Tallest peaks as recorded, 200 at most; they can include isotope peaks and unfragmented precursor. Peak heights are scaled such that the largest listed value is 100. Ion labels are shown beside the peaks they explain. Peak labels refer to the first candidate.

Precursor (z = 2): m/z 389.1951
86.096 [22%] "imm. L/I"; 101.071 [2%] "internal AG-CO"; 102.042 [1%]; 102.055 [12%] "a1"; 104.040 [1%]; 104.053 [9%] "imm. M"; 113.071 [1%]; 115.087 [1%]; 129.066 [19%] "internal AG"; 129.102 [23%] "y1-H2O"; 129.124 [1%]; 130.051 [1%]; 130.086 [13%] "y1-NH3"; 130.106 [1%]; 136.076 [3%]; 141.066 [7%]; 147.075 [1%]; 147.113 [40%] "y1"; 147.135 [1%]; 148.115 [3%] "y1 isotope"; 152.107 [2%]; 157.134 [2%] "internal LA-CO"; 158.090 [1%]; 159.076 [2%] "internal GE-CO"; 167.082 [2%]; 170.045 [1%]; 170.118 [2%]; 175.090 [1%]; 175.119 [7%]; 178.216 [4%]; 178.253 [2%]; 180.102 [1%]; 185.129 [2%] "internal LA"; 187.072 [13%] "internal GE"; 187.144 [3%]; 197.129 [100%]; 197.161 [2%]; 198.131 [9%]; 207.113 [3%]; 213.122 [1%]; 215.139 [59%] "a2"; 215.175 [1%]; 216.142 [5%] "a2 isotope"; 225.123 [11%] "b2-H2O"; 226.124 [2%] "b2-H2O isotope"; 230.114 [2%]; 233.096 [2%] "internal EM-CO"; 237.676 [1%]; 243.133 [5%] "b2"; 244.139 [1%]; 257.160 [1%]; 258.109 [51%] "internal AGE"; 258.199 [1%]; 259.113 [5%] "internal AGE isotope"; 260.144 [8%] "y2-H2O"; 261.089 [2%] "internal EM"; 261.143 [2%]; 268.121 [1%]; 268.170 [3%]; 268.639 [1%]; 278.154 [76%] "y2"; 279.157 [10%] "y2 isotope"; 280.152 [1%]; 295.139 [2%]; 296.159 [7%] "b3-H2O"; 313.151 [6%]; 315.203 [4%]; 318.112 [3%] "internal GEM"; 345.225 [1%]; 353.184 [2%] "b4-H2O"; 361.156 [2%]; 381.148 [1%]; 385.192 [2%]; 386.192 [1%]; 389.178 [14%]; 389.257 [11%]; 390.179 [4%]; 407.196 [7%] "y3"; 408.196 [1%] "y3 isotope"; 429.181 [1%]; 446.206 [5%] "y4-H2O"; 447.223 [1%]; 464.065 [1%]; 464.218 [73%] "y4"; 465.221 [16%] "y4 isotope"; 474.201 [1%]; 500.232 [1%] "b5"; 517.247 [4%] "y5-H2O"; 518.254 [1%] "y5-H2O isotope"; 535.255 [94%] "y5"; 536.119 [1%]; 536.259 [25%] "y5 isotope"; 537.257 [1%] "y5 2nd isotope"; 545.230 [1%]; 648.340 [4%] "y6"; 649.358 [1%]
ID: ELAGEMK
Conf.: 99%
Molecular formula: C32H56N8O12S | Share of listed intensity explained: 74% | Cleavages seen: 6 of 6 | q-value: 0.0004 | Precursor neutral mass: 776.376 Da | Order not fixed by the main ion series: none

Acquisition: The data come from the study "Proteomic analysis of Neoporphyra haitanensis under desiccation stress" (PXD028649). The sample analysed here came from Pyropia haitanensis. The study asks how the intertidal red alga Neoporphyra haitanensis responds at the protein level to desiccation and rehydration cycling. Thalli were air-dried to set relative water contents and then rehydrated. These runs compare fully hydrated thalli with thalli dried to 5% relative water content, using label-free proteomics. Freeze-dried thalli lysed in SDT buffer, acetone-precipitated, trypsin-digested, desalted; peptides fractionated and analysed by nano-LC (Easy-nLC 1200, PepMap C18) MS/MS on an Orbitrap Fusion Lumos; label-free quantification. Recorded for this sample: material: thalli; treatment: desiccation to 5% relative water content. Digestion: trypsin. MS2 spectra: HCD, acquired on Orbitrap Fusion Lumos.